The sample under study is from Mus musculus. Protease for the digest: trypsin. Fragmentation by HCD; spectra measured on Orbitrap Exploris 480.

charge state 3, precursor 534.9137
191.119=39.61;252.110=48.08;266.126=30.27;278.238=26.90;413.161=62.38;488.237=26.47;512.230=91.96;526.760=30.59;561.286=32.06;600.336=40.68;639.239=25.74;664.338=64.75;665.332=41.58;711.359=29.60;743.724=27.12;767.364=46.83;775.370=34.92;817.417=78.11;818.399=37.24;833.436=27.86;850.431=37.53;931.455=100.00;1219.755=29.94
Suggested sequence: AGHM(ox)VPSDQGEM(ox)ALK
Match probability: 90%
Modified residues: oxidation on M4 and oxidation on M12
Calculated monoisotopic mass: 1601.7178 Da
Mass error: +0.9 ppm
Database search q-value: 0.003
Protein: Retinoid-inducible serine carboxypeptidase (Scpep1, Q920A5)
Location: 429-443
Protein's organism: Mus musculus
Stretches of unproven order: A1-H3, P6-Q9, G10-K15
Assigned peaks: 512.230 -> b5 | 664.338 -> y6 | 413.161 -> b4 | 600.336 -> y6-CH4SO | 775.370 -> y7-NH3 | 266.126 -> b3